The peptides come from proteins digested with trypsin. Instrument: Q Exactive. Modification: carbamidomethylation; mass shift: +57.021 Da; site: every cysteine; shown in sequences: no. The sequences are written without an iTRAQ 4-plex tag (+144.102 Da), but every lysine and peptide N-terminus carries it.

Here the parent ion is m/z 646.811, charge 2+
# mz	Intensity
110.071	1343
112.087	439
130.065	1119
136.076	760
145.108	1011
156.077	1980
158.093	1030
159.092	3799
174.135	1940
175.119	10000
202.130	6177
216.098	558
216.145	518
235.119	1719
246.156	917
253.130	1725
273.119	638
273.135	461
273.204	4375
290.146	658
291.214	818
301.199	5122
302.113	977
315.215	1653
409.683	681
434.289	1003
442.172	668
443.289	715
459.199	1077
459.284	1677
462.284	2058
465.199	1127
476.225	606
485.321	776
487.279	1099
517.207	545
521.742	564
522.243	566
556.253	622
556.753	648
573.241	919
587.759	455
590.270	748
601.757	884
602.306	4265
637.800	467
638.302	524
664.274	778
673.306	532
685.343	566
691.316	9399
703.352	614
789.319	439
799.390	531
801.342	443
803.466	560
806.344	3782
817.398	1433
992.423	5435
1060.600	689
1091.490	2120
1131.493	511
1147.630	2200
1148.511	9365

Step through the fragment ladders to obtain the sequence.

The precursor at m/z 646.811 with charge 2+ has a neutral mass of 1291.607 Da.

y fragments, read from the C-terminus, starting with one water and one proton (19.018):
y1 175.119: +156.101 = R
y2 290.146: +115.027 = D
y3 476.225: +186.079 = W
y4 590.270: +114.045 = N
y5 691.316: +101.046 = T
y6 806.344: +115.028 = D
y7 992.423: +186.079 = W
y8 1091.490: +99.067 = V
The last y ion falls 201.12 short of MH+, which corresponds to G with the terminal +144.10

In the b series, reading runs from the N-terminus and begins at a proton (1.007):
b1 202.130: +201.123 = G with the terminal +144.10
b2 301.199: +99.069 = V
b3 487.279: +186.080 = W
b4 602.306: +115.027 = D
b5 703.352: +101.046 = T
b6 817.398: +114.046 = N
(MH+ - H2O) less the final b ion: 457.21 = an unassigned stretch

matched_peptide = GVWDTNWDR; calculated_mass = 1291.607 Da.

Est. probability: 99%
What each peak is: 112.087 (imm R-NH3), 145.108 (cleaved tag), 158.093 (y1-NH3), 159.092 (imm W), 174.135 (a1), 175.119 (y1), 202.130 (b1), 216.098 (int(TN)), 273.119 (y2-NH3), 273.204 (a2), 290.146 (y2), 301.199 (b2), 302.113 (int(WD)), 459.199 (y3-NH3), 459.284 (a3), 476.225 (y3), 487.279 (b3), 517.207 (int(WDTN)), 573.241 (y4-NH3), 590.270 (y4), 602.306 (b4), 637.800 (prec-H2O(2+)), 638.302 (prec-NH3(2+)), 673.306 (y5-H2O), 685.343 (b5-H2O), 691.316 (y5), 703.352 (b5), 789.319 (y6-NH3), 799.390 (b6-H2O), 806.344 (y6), 817.398 (b6), 992.423 (y7), 1091.490 (y8)